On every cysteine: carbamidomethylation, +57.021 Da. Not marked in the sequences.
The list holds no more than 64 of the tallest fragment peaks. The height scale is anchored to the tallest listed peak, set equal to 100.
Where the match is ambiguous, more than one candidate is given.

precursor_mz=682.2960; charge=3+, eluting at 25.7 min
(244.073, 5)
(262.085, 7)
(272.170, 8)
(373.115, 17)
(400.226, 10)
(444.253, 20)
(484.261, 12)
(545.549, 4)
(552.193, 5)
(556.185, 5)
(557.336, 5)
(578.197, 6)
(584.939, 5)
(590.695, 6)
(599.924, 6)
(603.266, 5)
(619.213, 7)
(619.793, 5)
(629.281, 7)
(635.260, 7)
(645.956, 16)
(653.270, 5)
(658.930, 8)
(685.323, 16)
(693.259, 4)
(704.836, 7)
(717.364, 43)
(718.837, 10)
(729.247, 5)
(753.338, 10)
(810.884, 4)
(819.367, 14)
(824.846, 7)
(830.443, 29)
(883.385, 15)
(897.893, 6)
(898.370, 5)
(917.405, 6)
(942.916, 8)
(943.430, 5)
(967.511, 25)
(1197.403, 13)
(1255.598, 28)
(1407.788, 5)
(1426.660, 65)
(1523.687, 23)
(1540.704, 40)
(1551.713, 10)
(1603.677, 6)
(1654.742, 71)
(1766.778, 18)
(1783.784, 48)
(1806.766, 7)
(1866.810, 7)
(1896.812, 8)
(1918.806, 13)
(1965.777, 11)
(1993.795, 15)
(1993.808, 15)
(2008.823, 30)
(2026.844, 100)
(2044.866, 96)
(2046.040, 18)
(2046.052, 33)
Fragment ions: 272.170 (y2) | 444.253 (y4) | 557.336 (y5) | 717.364 (y6) | 830.443 (y7) | 967.511 (y8) | 484.261 (y8^2) | 1255.598 (y10) | 685.323 (y11^2) | 1426.660 (y12) | 1540.704 (y13) | 1654.742 (y14) | 1783.784 (y15) | 942.916 (y16^2) | 262.085 (b2) | 619.213 (b5) | 619.793 (y10-NH3^2) | 704.836 (y12-H2O^2) | 1523.687 (y13-NH3) | 819.367 (y14-NH3^2) | 1766.778 (y15-NH3) | 883.385 (y15-H2O^2) | 1866.810 (y16-H2O) | 244.073 (b2-H2O) | 373.115 (b3-H2O) | 1197.403 (b10-H2O) | 2044.866 (precursor)
Ranked matches:
#1 CTENNGNCQHLCLATPR (0.99)
Modified residues: only the fixed ones
Mass error: -0.6 ppm
Precursor neutral mass: 2043.866 Da

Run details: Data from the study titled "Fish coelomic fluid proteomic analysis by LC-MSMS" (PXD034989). The protease here was trypsin. Run on timsTOF Pro.